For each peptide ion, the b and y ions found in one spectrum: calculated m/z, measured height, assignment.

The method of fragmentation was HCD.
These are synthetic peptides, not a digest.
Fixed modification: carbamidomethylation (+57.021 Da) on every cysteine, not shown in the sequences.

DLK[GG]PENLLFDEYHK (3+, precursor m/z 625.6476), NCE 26
<pre>
147.1128|2% y1+
229.1183|7% b2+
284.1717|4% y2+
406.2009|2% b6++
419.6901|9% y6++
447.2350|3% y3+
462.7429|7% b7++
471.2562|44% b3+
476.2322|6% y7++
519.2849|2% b8++
532.7742|2% y8++
576.2776|6% y4+
589.7957|1% y9++
654.3170|2% y10++
691.3046|16% y5+
697.3515|4% b5+
702.8433|100% y11++
811.3945|12% b6+
823.9123|39% y12++
838.3730|54% y6+
924.4785|18% b7+
951.4570|19% y7+
1037.5626|3% b8+
1064.5411|3% y8+
1178.5841|2% y9+
</pre>

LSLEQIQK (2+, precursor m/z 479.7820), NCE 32
<pre>
147.1128|17% y1+
201.1234|48% b2+
275.1714|28% y2+
379.7240|6% y6++
388.2554|25% y3+
423.2400|1% y7++
443.2500|2% b4+
516.3140|29% y4+
571.3086|12% b5+
645.3566|58% y5+
758.4407|72% y6+
845.4727|100% y7+
</pre>

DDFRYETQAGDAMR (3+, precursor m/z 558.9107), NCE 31
<pre>
175.1190|23% y1+
231.0612|16% b2+
275.1261|1% y5++
306.1594|7% y2+
310.6447|3% y6++
377.1966|39% y3+
413.6719|5% b6++
464.1958|11% b7++
492.2235|20% y4+
528.2251|2% b8++
534.2307|12% b4+
549.2449|100% y5+
563.7437|3% b9++
620.2820|97% y6+
649.3013|4% y11++
697.2940|12% b5+
722.8355|15% y12++
748.3406|13% y7+
780.3490|2% y13++
826.3366|33% b6+
849.3883|5% y8+
927.3843|16% b7+
1055.4429|9% b8+
</pre>

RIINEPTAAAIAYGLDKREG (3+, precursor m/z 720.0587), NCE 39
<pre>
181.0951|24% y3++
270.1924|6% b2+
313.6847|7% b5++
361.1830|11% y3+
383.2765|6% b3+
412.7349|7% b7++
448.2534|7% b8++
483.7720|14% b9++
489.2780|100% y4+
497.3195|8% b4+
604.3049|14% y5+
626.3621|52% b5+
717.3890|7% y6+
774.4105|36% y7+
824.4625|17% b7+
895.4996|22% b8+
937.4738|32% y8+
966.5367|25% b9+
1008.5109|40% y9+
1037.5739|35% b10+
1121.5950|14% y10+
1192.6321|9% y11+
</pre>

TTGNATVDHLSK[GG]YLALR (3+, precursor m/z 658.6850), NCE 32
<pre>
203.1026|31% b2+
288.2030|9% y2+
359.2401|17% y3+
374.1670|3% b4+
439.2664|3% y6++
445.2041|4% b5+
472.3242|11% y4+
482.7823|2% y7++
607.8538|22% y9++
635.3875|20% y5+
665.3673|18% y10++
714.9016|15% y11++
765.4254|48% y12++
800.9439|31% y13++
857.9654|15% y14++
886.4761|100% y15++
936.9999|13% y16++
964.5574|46% y7+
1077.6415|25% y8+
1214.7004|12% y9+
1329.7274|13% y10+
1428.7958|4% y11+
</pre>

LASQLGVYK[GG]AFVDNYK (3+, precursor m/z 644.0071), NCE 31
<pre>
147.1128|13% y1+
185.1284|52% b2+
272.1605|6% b3+
310.1761|12% y2+
400.2191|13% b4+
424.2191|19% y3+
513.3031|5% b5+
539.2460|43% y4+
549.7825|17% y8++
570.3246|5% b6+
631.3142|38% y9++
638.3144|43% y5+
669.3930|7% b7+
680.8484|5% y10++
709.3591|18% y11++
765.9012|25% y12++
785.3828|71% y6+
832.4564|3% b8+
856.4199|100% y7+
873.4465|31% y14++
908.9650|17% y15++
1098.5579|27% y8+
1261.6212|27% y9+
1360.6896|5% y10+
1417.7111|20% y11+
1530.7950|3% y12+
</pre>

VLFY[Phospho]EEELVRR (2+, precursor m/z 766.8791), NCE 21
<pre>
175.1190|41% y1+
213.1598|18% b2+
331.2201|49% y2+
430.2885|26% y3+
465.7538|14% y7++
543.3726|20% y4+
587.2686|14% y8++
660.8029|100% y9++
672.4152|23% y5+
717.3448|24% y10++
930.5003|16% y7+
990.3856|20% b7+
1103.4697|26% b8+
1173.5300|16% y8+
1202.5381|17% b9+
1320.5984|24% y9+
1358.6392|23% b10+
</pre>

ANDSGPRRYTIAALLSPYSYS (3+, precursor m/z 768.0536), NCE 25
<pre>
106.0499|10% y1+
269.1132|88% y2+
356.1452|15% y3+
616.2613|27% y5+
687.3497|4% b13++
703.2933|8% y6+
743.8917|8% b14++
800.4337|31% b15++
843.9497|100% b16++
974.0078|35% b18++
1017.5238|46% b19++
</pre>